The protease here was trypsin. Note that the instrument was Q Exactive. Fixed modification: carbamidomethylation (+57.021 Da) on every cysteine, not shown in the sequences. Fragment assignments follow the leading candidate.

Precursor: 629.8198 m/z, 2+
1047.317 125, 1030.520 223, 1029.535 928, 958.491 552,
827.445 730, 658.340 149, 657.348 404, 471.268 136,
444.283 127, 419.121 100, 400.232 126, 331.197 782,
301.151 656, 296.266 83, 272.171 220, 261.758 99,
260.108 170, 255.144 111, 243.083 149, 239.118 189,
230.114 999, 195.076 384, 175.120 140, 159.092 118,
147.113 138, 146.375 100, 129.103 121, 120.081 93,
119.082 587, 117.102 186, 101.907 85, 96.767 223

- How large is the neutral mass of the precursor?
  (m/z − 1.00728) × 2 = 1257.625 Da.

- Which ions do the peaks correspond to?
  175.120 [y1 +R], 272.171 [y2 +P], 400.232 [y3 +Q], 471.268 [y4 +A], 657.348 [y5 +W], 827.445 [y7 +GL], 958.491 [y8 +M], 1029.535 [y9 +A], 230.114 [b2 +TQ], 301.151 [b3 +A], 255.144 [y2-NH3], 260.108 [int. AMG], 159.092 [imm(W)]

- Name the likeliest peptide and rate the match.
  TQAMGLWAQPR
Certainty: 0.99
Alternative assignments: n/a

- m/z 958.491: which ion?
  The ion at m/z 958.491 is y8, corresponding to the last 8 residues (MGLWAQPR), charge 1+.

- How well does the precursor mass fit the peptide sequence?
  Expected m/z 629.8217; deviation -3.0 ppm.